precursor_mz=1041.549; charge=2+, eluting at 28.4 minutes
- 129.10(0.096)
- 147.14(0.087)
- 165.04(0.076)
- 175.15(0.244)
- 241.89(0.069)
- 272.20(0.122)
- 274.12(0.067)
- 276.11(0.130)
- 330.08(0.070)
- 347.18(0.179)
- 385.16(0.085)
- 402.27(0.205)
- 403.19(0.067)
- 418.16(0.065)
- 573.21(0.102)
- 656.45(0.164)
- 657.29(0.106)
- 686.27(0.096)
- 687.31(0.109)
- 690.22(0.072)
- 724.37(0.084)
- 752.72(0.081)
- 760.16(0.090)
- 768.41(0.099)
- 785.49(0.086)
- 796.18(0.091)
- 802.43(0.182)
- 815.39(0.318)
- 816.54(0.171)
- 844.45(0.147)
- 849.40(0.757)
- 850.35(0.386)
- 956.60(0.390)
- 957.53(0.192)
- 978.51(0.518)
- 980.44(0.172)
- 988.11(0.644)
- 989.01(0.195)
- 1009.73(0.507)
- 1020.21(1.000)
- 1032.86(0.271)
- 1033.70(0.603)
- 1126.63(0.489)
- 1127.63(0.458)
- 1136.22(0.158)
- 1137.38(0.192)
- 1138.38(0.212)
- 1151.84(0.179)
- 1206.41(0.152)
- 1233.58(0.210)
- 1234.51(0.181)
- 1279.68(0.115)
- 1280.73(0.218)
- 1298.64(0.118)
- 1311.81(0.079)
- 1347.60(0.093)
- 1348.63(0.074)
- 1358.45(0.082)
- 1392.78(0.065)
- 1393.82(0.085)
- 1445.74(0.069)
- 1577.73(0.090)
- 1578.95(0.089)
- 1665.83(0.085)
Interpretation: M[Oxidation]QAASGQLQQSHLLK[Carbamyl]QVR, probability 35%; or something else, probability 65%
Measured neutral mass: 2081.083 Da
Peaks accounted for:
- 129.10(0.096) ?
- 147.14(0.087) ?
- 165.04(0.076) ?
- 175.15(0.244) y1
- 241.89(0.069) ?
- 272.20(0.122) ?
- 274.12(0.067) y2
- 276.11(0.130) b2
- 330.08(0.070) b3-NH3
- 347.18(0.179) b3
- 385.16(0.085) y3-NH3
- 402.27(0.205) y3
- 403.19(0.067) y3 M+1
- 418.16(0.065) b4
- 573.21(0.102) y4
- 656.45(0.164) ?
- 657.29(0.106) ?
- 686.27(0.096) y5
- 687.31(0.109) ?
- 690.22(0.072) b7
- 724.37(0.084) ?
- 752.72(0.081) ?
- 760.16(0.090) ?
- 768.41(0.099) ?
- 785.49(0.086) b8-H2O
- 796.18(0.091) ?
- 802.43(0.182) ?
- 815.39(0.318) ?
- 816.54(0.171) ?
- 844.45(0.147) ?
- 849.40(0.757) ?
- 850.35(0.386) ?
- 956.60(0.390) ?
- 957.53(0.192) ?
- 978.51(0.518) ?
- 980.44(0.172) ?
- 988.11(0.644) ?
- 989.01(0.195) ?
- 1009.73(0.507) ?
- 1020.21(1.000) ?
- 1032.86(0.271) p-H2O²⁺
- 1033.70(0.603) ?
- 1126.63(0.489) ?
- 1127.63(0.458) ?
- 1136.22(0.158) ?
- 1137.38(0.192) ?
- 1138.38(0.212) ?
- 1151.84(0.179) y9
- 1206.41(0.152) ?
- 1233.58(0.210) ?
- 1234.51(0.181) ?
- 1279.68(0.115) y10
- 1280.73(0.218) ?
- 1298.64(0.118) ?
- 1311.81(0.079) ?
- 1347.60(0.093) ?
- 1348.63(0.074) ?
- 1358.45(0.082) ?
- 1392.78(0.065) y11
- 1393.82(0.085) ?
- 1445.74(0.069) ?
- 1577.73(0.090) y13
- 1578.95(0.089) ?
- 1665.83(0.085) ?

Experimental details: Protease for the digest: trypsin. Data were collected with HCD fragmentation on Orbitrap Fusion. Fragment masses are of low resolution, good to about 0.5 m/z.